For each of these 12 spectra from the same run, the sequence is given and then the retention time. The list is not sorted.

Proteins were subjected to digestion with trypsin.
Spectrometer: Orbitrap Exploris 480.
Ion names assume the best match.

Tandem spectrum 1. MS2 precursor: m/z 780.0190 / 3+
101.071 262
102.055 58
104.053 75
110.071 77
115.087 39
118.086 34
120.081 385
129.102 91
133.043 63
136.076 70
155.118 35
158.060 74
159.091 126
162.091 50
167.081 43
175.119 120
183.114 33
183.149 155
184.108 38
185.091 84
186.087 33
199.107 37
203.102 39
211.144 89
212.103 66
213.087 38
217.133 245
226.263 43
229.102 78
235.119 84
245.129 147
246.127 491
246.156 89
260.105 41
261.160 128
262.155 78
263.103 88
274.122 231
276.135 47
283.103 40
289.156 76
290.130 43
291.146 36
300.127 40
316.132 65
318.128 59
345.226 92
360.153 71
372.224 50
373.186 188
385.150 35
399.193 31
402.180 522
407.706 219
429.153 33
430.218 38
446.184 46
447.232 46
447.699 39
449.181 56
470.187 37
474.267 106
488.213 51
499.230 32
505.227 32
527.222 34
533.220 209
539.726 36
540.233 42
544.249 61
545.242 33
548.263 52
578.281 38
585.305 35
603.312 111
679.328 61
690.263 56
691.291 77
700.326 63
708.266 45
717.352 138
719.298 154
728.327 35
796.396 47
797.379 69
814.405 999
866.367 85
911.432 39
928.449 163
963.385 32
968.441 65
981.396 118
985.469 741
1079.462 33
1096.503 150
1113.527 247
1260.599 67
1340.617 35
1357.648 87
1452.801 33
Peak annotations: y1 175.12; y2 246.16; y3 345.23; y4 474.27; y5 603.31; y6 717.35; y7 814.41; y7^2+ 407.71; y8 928.45; y9 985.47; y10 1113.53; y11 1260.60; y12 1357.65; y12^2+ 679.33; b2 274.12; b3 402.18; b4 533.22; b5 719.30; b6 866.37; b7 981.40; y6-17 700.33; y7-18 796.40; y7-17 797.38; y7-17^2+ 399.19; y9-17 968.44; y10-17 1096.50; y10-18^2+ 548.26; y12-17 1340.62; y13-17^2+ 728.33; b3-17 385.15; b7-18 963.39; a1 133.04; a2 246.13; a4 505.23; NP-28 internal 184.11; DP-28 internal 185.09; QG internal 186.09; NP internal 212.10; DP internal 213.09; PF-28 internal 217.13; PF internal 245.13; QM internal 260.11; FD internal 263.10; FQ internal 276.14; MW-28 internal 290.13; MW internal 318.13; FDP internal 360.15; PFQ internal 373.19; QMW internal 446.18; WFD internal 449.18; PNEE internal 470.19; DPFQ internal 488.21; PFQGN internal 544.25; imm Q 101.07; imm E 102.06; imm M 104.05; imm F 120.08; imm W 159.09
Rank 1: C[Carbamidomethyl]IQMWFDPFQGNPNEEVAR
Est. probability: 0.99
RT: 30.7 min

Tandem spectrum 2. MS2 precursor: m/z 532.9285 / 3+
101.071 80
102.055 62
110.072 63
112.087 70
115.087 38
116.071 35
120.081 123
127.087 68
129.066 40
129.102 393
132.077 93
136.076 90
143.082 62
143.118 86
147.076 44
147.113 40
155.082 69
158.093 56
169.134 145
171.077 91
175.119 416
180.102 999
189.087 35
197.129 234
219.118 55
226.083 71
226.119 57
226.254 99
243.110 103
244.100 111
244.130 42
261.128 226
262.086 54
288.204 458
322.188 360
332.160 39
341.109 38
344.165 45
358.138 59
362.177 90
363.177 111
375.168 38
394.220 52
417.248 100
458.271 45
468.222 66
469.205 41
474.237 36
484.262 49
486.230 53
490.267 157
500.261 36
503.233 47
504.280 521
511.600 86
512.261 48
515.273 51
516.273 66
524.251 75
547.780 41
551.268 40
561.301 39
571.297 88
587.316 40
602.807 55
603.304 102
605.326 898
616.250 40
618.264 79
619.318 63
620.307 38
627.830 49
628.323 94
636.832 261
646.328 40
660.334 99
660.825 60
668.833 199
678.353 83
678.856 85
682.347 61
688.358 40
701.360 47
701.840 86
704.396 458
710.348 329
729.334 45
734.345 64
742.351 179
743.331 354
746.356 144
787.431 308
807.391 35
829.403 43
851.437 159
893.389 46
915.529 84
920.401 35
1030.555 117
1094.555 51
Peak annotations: y1 175.12; y2 288.20; y3 417.25; y4 504.28; y5 605.33; y6 704.40; y7 851.44; y8^2+ 490.27; y9 1094.56; y9^2+ 547.78; y11^2+ 668.83; y12^2+ 742.35; b2 261.13; b3 375.17; b4 503.23; b5 618.26; b6 746.36; b7 893.39; y1-17 158.09; y4-17^2+ 244.13; y5-18 587.32; y7-64 787.43; y8-64 915.53; y8-64^2+ 458.27; y9-64 1030.56; y10-18^2+ 602.81; y10-17^2+ 603.30; y11-64^2+ 636.83; y12-64^2+ 710.35; b2-64 197.13; b6-17 729.33; p-64^3+ 511.60; NQD internal 358.14; NQDK internal 486.23; imm Q 101.07; imm E 102.06; imm R-17 112.09
Rank 1: LM[Oxidation]NQDKM[Oxidation]VTSELR
Est. probability: 0.99
RT: 11.1 min

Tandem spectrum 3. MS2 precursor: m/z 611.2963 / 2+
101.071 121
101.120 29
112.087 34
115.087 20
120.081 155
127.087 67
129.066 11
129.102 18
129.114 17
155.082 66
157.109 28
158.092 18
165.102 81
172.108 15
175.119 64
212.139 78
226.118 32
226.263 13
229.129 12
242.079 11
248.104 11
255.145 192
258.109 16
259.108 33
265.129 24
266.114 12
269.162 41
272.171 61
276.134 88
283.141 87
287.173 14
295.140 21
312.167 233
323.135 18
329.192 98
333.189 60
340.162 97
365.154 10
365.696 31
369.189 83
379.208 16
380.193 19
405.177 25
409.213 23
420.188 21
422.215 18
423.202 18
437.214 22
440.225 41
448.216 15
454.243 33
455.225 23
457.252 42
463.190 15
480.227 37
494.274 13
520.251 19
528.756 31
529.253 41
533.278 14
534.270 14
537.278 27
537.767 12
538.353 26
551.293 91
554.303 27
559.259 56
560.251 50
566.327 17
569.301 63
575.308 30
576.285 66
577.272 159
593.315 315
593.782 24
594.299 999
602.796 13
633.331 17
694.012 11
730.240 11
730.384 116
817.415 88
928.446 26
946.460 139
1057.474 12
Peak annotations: y1 175.12; y3 333.19; y4 448.22; y6 633.33; y7 730.38; y7^2+ 365.70; y8 817.42; y8^2+ 409.21; y9 946.46; y10^2+ 537.77; b2 276.13; b3 405.18; y1-18 157.11; y1-17 158.09; y9-18 928.45; y10-18^2+ 528.76; y10-17^2+ 529.25; b2-17 259.11; imm Q 101.07; imm R-17 112.09; imm F 120.08; imm R 129.11
Rank 1: FQESPGKDGTR
Est. probability: 0.99
RT: 6.6 min

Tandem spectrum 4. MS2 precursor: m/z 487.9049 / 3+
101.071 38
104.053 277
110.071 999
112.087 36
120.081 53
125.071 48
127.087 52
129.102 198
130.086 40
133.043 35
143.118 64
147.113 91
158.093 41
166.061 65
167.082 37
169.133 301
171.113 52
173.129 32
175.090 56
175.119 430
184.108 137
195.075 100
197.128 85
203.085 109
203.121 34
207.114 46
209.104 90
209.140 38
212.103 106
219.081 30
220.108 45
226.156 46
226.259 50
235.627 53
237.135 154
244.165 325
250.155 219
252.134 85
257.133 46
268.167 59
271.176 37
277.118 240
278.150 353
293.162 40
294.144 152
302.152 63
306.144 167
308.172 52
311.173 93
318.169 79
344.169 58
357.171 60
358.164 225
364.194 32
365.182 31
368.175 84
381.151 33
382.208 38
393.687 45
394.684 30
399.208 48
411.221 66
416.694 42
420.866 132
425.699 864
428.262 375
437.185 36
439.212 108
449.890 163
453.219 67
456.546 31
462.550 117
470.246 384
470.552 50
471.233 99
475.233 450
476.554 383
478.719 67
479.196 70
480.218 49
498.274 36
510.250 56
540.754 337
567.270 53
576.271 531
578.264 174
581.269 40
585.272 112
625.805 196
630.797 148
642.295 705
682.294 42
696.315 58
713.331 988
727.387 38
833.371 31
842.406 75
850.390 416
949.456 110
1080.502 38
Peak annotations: y1 175.12; y3^2+ 207.11; y4 470.25; y4^2+ 235.63; y5 585.27; y6 642.30; y7 713.33; y7^2+ 357.17; y8 850.39; y8^2+ 425.70; y9 949.46; y9^2+ 475.23; y10 1080.50; y10^2+ 540.75; y11^2+ 576.27; y12^2+ 625.81; y13^3+ 449.89; b2 212.10; b3 311.17; b4 382.21; y1-17 158.09; y4-17 453.22; y8-17 833.37; y8-18^2+ 416.69; b2-17 195.08; b3-18 293.16; b3-17 294.14; b4-18 364.19; b4-17 365.18; a2 184.11; VA-28 internal 143.12; PV-28 internal 169.13; VA internal 171.11; AM-28 internal 175.09; PV internal 197.13; AM internal 203.09; HA internal 209.10; VH-28 internal 209.14; VH internal 237.14; PVA internal 268.17; VAM internal 302.15; VHA internal 308.17; MVH internal 368.18; HAGD internal 381.15; PVAM internal 399.21; AMVH internal 439.21; PVAMV internal 498.27; imm M 104.05; imm H 110.07; imm R-17 112.09
Rank 1: NPVAMVHAGDGTHR
Est. probability: 0.99
RT: 9.8 min

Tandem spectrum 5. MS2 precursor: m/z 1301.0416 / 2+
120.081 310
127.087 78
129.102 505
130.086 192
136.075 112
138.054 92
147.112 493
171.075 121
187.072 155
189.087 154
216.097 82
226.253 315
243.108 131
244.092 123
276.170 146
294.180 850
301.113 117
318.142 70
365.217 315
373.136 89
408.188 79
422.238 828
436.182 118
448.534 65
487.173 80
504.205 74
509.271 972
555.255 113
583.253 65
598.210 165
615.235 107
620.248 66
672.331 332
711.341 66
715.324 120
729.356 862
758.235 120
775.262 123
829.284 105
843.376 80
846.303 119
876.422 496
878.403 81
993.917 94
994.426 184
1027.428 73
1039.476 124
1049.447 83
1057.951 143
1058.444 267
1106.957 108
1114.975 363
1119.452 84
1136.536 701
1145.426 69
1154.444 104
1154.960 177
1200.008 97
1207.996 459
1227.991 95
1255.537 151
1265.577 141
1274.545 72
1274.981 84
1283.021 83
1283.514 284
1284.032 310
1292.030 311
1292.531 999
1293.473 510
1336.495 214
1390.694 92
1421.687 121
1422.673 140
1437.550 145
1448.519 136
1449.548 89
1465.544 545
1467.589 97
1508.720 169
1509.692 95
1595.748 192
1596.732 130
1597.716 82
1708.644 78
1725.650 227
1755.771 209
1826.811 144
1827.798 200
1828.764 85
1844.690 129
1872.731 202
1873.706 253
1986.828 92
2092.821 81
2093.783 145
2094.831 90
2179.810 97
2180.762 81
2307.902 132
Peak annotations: y1 147.11; y2 294.18; y3 365.22; y4 422.24; y5 509.27; y6 672.33; y7 729.36; y8 876.42; y9 1039.48; y10 1136.54; y11 1265.58; y12 1421.69; y12^2+ 711.34; y13 1508.72; y14 1595.75; y15 1755.77; y15^2+ 878.40; y16 1826.81; y17 1986.83; y17^2+ 993.92; y18^2+ 1057.95; y19^2+ 1114.98; y21^2+ 1208.00; b2 187.07; b3 244.09; b4 373.14; b5 487.17; b6 615.24; b7 775.26; b8 846.30; b12 1336.50; b13 1465.54; b15 1725.65; b16 1872.73; b18 2092.82; b19 2179.81; b21 2307.90; b21^2+ 1154.44; b22^2+ 1227.99; y1-18 129.10; y1-17 130.09; y2-18 276.17; y18-17^2+ 1049.45; b6-17 598.21; b7-17 758.24; b8-17 829.28; b13-17 1448.52; b15-17 1708.64; a3 216.10; a13 1437.55; p-18^2+ 1292.03; p-17^2+ 1292.53; NQ internal 243.11; GEN internal 301.11; PYF internal 408.19; imm F 120.08; imm Y 136.08; y17^2+ 13C 994.43; y18^2+ 13C 1058.44
Rank 1: GEGENQC[Carbamidomethyl]AC[Carbamidomethyl]SSREPYFGYSGAFK
Est. probability: 0.99
RT: 20.8 min

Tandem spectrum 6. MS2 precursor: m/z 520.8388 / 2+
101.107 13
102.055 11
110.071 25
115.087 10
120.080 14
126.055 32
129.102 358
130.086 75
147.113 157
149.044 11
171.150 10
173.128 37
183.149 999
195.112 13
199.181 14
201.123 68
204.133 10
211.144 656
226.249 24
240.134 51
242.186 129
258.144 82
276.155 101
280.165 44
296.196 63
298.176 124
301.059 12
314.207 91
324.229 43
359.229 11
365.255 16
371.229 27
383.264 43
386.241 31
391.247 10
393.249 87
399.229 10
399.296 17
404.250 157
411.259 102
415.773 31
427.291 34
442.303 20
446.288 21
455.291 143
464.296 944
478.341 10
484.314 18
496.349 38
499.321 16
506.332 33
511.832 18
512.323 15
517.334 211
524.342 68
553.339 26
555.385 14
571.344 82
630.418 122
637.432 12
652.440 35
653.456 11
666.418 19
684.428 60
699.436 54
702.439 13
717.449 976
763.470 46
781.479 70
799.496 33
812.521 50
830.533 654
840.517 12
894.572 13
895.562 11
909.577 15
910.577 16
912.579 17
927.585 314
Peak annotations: y1 147.11; y2 276.16; y3 404.25; y4 517.33; y5 630.42; y6 717.45; y6^2+ 359.23; y7 830.53; y7^2+ 415.77; y8 927.59; y8^2+ 464.30; b2 211.14; b3 324.23; b4 411.26; b5 524.34; b6 637.43; b7^2+ 383.26; b8 894.57; y1-18 129.10; y1-17 130.09; y2-18 258.14; y3-18 386.24; y4-18 499.32; y6-18 699.44; y7-18 812.52; y8-18 909.58; y8-18^2+ 455.29; b4-18 393.25; b5-18 506.33; a2 183.15; a5 496.35; p-18^2+ 511.83; p-17^2+ 512.32; LS-28 internal 173.13; LS internal 201.12; LK internal 242.19; PLS-18 internal 280.17; LSI-18 internal 296.20; PLS internal 298.18; LSI internal 314.21; LKE internal 371.23; LSIL internal 427.29; SILK internal 442.30; ILKE internal 484.31; PLSILK internal 652.44; imm K 101.11; imm E 102.06; y8-18 13C 910.58
Rank 1: LPLSILKEK
Est. probability: 0.99
RT: 19.2 min

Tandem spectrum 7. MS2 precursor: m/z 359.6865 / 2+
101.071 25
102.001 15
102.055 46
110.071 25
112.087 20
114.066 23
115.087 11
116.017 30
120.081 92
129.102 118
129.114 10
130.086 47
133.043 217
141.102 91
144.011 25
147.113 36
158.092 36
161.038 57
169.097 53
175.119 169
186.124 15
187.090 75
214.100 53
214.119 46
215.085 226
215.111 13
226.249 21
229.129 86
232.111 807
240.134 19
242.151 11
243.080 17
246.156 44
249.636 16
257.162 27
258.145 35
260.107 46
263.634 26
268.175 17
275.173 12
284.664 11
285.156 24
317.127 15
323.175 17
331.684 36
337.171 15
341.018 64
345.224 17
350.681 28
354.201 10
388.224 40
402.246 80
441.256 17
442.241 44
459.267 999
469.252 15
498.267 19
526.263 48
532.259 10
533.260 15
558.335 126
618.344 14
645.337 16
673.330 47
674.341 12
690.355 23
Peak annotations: y1 175.12; y2 246.16; y3 345.22; y4 402.25; y5 459.27; y6 558.34; b2 260.11; b3 317.13; y1-17 158.09; y2-17 229.13; y5-17 442.24; a1 133.04; a2 232.11; p-18^2+ 350.68; VGG internal 214.12; GGVA internal 285.16; imm R-17 112.09; imm R 129.11
Rank 1: C[Carbamidomethyl]VGGVAR
Est. probability: 0.99
RT: 7.0 min

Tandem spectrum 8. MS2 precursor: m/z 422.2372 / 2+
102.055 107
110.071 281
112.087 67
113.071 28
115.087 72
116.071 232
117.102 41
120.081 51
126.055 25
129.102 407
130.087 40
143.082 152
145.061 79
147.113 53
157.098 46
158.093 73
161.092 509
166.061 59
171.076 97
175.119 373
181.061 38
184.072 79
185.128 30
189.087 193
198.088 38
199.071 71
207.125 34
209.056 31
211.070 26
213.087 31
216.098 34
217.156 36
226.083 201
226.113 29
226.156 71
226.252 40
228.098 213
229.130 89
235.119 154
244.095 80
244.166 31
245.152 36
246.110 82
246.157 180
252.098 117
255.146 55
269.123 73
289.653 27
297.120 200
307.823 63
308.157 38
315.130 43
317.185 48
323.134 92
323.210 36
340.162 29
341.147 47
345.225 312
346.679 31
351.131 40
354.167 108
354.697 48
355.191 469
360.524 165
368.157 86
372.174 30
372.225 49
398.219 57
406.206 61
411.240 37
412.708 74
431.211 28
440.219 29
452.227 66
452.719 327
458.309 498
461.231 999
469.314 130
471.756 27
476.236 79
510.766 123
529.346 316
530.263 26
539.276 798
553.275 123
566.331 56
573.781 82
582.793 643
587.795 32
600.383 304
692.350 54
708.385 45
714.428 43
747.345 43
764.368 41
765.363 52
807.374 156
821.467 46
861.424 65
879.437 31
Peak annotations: y1 175.12; y2 246.16; y3 345.23; y4 458.31; y5 529.35; y6 600.38; y7 714.43; b2 244.10; b3 315.13; y1-17 158.09; y2-17 229.13; b2-18 226.08; b3-18 297.12; b4-18 368.16; a1 102.06; a2 216.10; imm R-17 112.09
Rank 1: ENAALVAR
Est. probability: 0.99
RT: 11.0 min

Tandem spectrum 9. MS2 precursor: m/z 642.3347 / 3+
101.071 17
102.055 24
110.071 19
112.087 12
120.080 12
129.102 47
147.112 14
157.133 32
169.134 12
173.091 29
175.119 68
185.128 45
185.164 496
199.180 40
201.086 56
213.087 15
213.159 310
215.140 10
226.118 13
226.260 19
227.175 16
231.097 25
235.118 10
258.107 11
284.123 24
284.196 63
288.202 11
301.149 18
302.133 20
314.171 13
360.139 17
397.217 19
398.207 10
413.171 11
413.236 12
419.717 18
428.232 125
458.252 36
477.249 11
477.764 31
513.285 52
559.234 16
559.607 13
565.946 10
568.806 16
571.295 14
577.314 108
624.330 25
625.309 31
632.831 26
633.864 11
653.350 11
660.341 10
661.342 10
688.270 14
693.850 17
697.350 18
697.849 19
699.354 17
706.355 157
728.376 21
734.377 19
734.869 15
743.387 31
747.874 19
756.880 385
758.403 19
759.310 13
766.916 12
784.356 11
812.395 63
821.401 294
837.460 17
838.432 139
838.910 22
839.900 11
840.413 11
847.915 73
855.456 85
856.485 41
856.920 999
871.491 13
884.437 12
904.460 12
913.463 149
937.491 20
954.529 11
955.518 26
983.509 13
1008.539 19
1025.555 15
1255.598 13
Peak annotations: y1 175.12; y3 458.25; y6 758.40; y7 855.46; y7^2+ 428.23; y8 954.53; y8^2+ 477.76; y9 1025.56; y9^2+ 513.29; y10^2+ 577.31; y12^2+ 706.36; y13^2+ 756.88; y14^2+ 821.40; y15^2+ 856.92; y16^2+ 913.46; b2 213.16; b3 284.20; b4 413.24; b14^2+ 734.38; y7-17 838.43; y7-17^2+ 419.72; y8-17 937.49; y9-17 1008.54; y10-17^2+ 568.81; y11-18^2+ 632.83; y12-18^2+ 697.35; y12-17^2+ 697.85; y13-18^2+ 747.87; y14-18^2+ 812.40; y15-18^2+ 847.92; y16-18^2+ 904.46; a2 185.16; LA-28 internal 157.13; AE-28 internal 173.09; LA internal 185.13; AE internal 201.09; ET-18 internal 213.09; ET internal 231.10; EQ internal 258.11; AET-18 internal 284.12; AET internal 302.13; LAE internal 314.17; ETE internal 360.14; imm Q 101.07; imm E 102.06; imm R-17 112.09
Rank 1: VLAETEEQAVPGSRPWR
Est. probability: 0.99
RT: 18.1 min

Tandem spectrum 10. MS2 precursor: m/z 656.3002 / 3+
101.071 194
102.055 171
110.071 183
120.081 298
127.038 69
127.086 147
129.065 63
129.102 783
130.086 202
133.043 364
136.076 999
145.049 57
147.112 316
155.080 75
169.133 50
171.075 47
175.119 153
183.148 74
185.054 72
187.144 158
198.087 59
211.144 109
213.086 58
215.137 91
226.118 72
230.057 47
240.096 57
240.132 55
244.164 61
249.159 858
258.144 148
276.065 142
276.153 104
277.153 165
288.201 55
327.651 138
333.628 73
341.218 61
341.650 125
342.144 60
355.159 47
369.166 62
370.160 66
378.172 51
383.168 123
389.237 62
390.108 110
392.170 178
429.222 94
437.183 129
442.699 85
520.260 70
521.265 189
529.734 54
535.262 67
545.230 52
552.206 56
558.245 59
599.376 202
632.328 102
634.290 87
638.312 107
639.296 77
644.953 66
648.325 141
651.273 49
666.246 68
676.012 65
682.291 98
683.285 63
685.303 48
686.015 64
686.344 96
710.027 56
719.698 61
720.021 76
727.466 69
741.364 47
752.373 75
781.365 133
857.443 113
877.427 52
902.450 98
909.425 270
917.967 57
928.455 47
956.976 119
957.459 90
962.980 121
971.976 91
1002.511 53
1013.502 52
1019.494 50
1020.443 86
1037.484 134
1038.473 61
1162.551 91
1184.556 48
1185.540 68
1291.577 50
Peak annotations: y1 175.12; y2 288.20; y5 634.29; y6 781.37; y8 909.43; y9 1037.48; y10 1184.56; b5 545.23; b6 682.29; b6^2+ 341.65; b7^2+ 392.17; b9^2+ 529.73; b10^2+ 558.25; y9-17 1020.44; b3-18 383.17; imm Q 101.07; imm E 102.06; imm H 110.07; imm F 120.08; imm C(cam) 133.04
Rank 1: DREGSHTFQGAFGC[Carbamidomethyl]ELR
Est. probability: 0.99
RT: 18.0 min

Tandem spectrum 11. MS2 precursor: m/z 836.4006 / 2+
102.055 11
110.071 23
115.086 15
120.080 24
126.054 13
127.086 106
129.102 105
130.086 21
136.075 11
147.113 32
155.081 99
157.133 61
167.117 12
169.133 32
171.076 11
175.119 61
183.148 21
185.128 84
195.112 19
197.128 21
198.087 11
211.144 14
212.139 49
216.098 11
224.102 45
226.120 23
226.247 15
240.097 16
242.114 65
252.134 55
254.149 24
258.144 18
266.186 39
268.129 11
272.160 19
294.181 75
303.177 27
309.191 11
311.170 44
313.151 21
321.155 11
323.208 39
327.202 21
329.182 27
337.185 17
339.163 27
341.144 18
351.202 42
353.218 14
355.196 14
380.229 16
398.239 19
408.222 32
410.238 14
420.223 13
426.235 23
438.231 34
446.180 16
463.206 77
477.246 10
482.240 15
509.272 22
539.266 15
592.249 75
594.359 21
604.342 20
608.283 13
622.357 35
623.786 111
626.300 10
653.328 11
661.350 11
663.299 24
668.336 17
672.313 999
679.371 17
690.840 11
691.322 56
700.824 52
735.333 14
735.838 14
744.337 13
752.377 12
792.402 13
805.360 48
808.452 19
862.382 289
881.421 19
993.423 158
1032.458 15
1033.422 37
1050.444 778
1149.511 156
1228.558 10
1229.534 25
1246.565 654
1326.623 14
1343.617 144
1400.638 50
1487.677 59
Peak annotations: y1 175.12; y3 303.18; y4 463.21; y5 592.25; y6 691.32; y7 805.36; y8 862.38; y9 993.42; y10 1050.44; y11 1149.51; y12 1246.57; y12^2+ 623.79; y13 1343.62; y13^2+ 672.31; y14 1400.64; y14^2+ 700.82; y15 1487.68; y15^2+ 744.34; b2 185.13; b3 272.16; b4 329.18; b5 426.24; b7 622.36; b8 679.37; y4-17 446.18; y10-17 1033.42; y12-18 1228.56; y12-17 1229.53; y15-18^2+ 735.33; b2-18 167.12; b3-18 254.15; b4-18 311.17; b5-18 408.22; b7-18 604.34; b9-18 792.40; a2 157.13; a5 398.24; a7 594.36; GP-28 internal 127.09; GP internal 155.08; PV-28 internal 169.13; PP internal 195.11; PV internal 197.13; ASG-18 internal 198.09; ASG internal 216.10; SGP-18 internal 224.10; SGP internal 242.11; GPP internal 252.13; PPV internal 294.18; ASGP internal 313.15; SGPP internal 339.16; GPPV internal 351.20; PPVGM internal 482.24; PPVGMG internal 539.27; imm E 102.06; y15-18^2+ 13C 735.84
Rank 1: LASGPPVGMGNVEC[Carbamidomethyl]GAR
Est. probability: 0.99
RT: 19.0 min

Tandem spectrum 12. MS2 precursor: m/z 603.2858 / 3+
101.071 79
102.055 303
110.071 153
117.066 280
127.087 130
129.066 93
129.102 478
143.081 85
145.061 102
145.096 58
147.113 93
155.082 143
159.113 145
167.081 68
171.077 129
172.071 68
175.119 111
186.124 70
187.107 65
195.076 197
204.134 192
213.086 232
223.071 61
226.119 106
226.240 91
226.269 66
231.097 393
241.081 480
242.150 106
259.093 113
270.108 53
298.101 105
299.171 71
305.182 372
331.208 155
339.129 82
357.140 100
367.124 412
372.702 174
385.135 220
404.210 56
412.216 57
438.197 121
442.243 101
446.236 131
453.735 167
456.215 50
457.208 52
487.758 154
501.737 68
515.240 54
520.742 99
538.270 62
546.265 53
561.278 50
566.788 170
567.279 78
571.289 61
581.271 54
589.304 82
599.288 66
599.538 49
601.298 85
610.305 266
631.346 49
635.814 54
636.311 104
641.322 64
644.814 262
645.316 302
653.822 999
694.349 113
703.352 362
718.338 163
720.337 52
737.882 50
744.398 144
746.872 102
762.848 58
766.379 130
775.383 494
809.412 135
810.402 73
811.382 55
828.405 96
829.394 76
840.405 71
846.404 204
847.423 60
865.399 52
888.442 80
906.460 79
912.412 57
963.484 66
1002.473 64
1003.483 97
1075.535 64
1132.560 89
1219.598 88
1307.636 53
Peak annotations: y1 147.11; y2 204.13; y3 305.18; y4 442.24; y5 589.30; y6 718.34; y7 846.40; y8^2+ 487.76; y9 1075.54; y9^2+ 538.27; y10 1132.56; y10^2+ 566.79; y11 1219.60; y11^2+ 610.31; y12^2+ 653.82; y13^2+ 703.35; y14^2+ 746.87; y15^2+ 775.38; b2 259.09; y1-18 129.10; y2-18 186.12; y2-17 187.11; y5-18 571.29; y7-18 828.41; y7-17 829.39; y11-18^2+ 601.30; y12-18^2+ 644.81; y12-17^2+ 645.32; y13-18^2+ 694.35; y14-18^2+ 737.88; y15-18^2+ 766.38; b2-18 241.08; b3-18 298.10; b4-18 385.14; a1 102.06; a2 231.10; GS-28 internal 117.07; GS internal 145.06; imm Q 101.07; imm H 110.07
Rank 1: EEGSVSSGTKQEFHTGK
Est. probability: 0.99
RT: 8.1 min